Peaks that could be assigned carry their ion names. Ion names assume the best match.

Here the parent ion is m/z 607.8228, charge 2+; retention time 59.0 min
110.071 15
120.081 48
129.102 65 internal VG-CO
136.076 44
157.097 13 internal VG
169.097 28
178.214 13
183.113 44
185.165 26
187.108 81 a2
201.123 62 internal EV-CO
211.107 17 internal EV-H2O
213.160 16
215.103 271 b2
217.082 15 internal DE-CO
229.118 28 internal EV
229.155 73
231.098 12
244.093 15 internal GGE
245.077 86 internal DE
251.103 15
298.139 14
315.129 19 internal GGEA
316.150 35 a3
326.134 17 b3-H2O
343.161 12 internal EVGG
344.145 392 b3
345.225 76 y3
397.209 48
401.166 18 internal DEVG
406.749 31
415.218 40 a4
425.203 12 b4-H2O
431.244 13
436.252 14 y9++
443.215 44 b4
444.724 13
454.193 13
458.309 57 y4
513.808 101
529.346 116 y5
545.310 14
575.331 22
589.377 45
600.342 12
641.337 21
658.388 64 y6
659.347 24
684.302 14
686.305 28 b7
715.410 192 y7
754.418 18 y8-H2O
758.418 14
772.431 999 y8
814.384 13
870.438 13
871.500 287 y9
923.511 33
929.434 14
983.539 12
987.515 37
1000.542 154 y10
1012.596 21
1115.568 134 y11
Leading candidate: VDEVGGEALGRL
How sure: 99%
Error: +0.6 ppm
Intensity explained: 79%
Backbone bonds with an ion: 9 of 11

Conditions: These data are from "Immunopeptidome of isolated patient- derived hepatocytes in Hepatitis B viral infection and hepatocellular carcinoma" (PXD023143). organism=Homo sapiens. Conditions of this sample: extract: HLA-I bound peptides (immunoprecipitation). These are peptides measured without any protease digest. Instrument: Orbitrap Fusion Lumos; fragmentation: HCD.